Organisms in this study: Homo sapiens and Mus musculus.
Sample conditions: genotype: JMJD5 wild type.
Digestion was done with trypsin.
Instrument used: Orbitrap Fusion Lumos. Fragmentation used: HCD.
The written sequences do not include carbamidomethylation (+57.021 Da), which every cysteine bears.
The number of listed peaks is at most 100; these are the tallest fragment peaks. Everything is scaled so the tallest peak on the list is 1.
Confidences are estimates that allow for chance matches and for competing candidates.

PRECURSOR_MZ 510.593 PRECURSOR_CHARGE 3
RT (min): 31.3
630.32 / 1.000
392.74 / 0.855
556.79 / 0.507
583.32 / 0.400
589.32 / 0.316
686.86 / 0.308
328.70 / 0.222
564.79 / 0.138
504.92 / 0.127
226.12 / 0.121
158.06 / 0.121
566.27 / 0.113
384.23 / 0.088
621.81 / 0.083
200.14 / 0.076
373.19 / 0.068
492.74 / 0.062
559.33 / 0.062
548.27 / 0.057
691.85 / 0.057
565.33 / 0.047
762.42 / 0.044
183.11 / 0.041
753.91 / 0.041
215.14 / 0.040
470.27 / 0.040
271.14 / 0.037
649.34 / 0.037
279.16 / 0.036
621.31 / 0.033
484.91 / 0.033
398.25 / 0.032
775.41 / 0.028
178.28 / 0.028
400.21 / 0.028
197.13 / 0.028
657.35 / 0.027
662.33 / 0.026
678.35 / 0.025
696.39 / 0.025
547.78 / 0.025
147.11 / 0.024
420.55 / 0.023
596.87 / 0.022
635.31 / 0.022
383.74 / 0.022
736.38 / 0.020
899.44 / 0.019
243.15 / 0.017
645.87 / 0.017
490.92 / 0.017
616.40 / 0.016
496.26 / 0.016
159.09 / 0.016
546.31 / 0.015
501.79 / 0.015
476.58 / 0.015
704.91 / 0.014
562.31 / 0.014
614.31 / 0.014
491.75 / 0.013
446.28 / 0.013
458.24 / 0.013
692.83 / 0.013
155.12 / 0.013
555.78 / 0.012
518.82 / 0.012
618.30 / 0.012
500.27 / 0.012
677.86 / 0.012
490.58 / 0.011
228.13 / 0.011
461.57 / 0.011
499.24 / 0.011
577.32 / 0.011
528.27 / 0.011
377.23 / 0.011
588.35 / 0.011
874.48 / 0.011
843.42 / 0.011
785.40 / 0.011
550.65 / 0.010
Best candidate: [+43.0058]-NIFGRYSSQRMK
Estimated probability: 0.90
Modifications: carbamylation on the N-terminus | Elemental formula: C65H104N22O19S | Monoisotopic mass: 1528.7569 Da | Matched intensity: 42% | Backbone bonds with an ion: 9 of 11 | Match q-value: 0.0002 | Precursor neutral mass: 1528.757 Da | Order not fixed by the main ion series: Q9-M11
Fragment assignments:
ion	m/z
y1	147.11
b1	158.06
a2	243.15
b2	271.14
y10+++	420.55
y11+++	458.24
prec-NH3+++	504.92
y8++	528.27
y9-H2O++	547.78
y9-NH3++	548.27
y9++	556.79
y4	562.31
b5-NH3	614.31
b10-NH3++	618.30
y10-H2O++	621.31
y10-NH3++	621.81
y10++	630.32
y5	649.34
y11-H2O++	677.86
y11-NH3++	678.35
y11++	686.86
y6	736.38
y7	899.44